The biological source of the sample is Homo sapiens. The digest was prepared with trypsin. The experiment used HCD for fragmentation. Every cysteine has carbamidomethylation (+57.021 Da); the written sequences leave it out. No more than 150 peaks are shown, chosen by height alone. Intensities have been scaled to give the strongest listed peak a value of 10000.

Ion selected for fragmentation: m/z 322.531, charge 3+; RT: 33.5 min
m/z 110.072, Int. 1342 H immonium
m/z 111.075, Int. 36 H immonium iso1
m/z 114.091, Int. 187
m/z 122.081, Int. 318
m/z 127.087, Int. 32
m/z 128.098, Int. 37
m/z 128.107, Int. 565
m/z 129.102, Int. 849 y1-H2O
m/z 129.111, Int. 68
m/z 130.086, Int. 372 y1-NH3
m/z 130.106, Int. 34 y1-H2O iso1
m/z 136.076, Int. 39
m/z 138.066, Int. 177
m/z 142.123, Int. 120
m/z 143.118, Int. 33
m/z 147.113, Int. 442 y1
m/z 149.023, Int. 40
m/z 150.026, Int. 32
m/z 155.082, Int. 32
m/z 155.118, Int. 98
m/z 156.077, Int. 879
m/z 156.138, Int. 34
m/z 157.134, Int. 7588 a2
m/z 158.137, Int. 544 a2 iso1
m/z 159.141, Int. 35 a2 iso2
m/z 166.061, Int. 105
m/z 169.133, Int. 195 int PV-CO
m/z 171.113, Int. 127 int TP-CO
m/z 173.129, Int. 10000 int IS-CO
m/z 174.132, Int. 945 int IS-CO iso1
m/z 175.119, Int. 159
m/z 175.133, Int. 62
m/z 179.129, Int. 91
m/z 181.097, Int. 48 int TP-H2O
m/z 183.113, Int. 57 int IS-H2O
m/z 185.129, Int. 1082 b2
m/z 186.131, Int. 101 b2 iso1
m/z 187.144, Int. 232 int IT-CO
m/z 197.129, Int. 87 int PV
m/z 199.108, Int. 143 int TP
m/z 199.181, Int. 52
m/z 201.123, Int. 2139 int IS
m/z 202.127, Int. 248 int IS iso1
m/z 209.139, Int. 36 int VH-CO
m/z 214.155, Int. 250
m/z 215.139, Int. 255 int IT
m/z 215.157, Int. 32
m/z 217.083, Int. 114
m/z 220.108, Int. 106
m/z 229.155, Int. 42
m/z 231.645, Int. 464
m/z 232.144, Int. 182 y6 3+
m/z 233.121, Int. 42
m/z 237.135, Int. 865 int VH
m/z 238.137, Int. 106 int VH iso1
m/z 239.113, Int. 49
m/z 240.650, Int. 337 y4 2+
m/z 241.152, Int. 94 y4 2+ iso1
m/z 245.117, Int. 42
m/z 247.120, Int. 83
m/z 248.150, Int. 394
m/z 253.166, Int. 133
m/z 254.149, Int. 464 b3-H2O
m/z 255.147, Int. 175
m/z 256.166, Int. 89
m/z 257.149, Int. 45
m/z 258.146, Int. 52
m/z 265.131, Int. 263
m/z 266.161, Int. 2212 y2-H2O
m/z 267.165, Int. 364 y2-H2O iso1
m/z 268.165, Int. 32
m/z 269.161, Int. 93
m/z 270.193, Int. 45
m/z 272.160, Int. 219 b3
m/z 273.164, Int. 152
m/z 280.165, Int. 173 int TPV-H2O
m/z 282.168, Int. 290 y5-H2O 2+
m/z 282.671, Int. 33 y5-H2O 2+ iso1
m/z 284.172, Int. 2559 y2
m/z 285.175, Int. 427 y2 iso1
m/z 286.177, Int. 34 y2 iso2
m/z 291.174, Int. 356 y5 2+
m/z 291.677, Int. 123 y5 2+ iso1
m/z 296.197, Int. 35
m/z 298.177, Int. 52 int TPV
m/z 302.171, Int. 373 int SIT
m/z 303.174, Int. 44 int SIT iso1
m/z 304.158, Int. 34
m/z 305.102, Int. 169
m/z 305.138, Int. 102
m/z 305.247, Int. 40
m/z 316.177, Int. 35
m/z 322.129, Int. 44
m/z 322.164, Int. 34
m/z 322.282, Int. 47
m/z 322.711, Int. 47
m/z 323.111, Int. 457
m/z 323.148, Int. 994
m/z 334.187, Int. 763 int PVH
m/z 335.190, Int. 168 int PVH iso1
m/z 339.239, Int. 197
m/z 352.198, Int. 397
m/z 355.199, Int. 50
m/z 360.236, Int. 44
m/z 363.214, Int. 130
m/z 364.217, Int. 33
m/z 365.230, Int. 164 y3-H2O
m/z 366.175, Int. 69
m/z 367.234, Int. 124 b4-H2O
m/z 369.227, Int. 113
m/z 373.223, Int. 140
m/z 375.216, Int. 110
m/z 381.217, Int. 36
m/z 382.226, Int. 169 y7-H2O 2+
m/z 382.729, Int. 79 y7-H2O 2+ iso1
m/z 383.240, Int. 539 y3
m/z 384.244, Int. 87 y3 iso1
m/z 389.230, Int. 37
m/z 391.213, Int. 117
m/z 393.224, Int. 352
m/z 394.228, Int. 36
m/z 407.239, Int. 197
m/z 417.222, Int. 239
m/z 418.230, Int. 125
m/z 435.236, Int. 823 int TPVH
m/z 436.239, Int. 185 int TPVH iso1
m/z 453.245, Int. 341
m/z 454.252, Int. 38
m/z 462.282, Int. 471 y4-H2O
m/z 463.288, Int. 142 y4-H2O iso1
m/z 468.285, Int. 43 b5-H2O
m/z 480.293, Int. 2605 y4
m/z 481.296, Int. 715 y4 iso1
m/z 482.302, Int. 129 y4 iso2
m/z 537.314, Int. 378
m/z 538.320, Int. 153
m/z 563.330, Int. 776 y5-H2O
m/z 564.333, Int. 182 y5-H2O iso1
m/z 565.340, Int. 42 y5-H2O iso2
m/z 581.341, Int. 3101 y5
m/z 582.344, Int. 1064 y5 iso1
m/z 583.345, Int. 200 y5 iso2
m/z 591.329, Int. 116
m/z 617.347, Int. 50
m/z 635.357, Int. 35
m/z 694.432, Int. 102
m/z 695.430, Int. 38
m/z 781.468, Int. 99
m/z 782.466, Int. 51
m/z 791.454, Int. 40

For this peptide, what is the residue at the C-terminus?
Lysine, K.

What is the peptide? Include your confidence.
AISITPVHK [firm, 99%]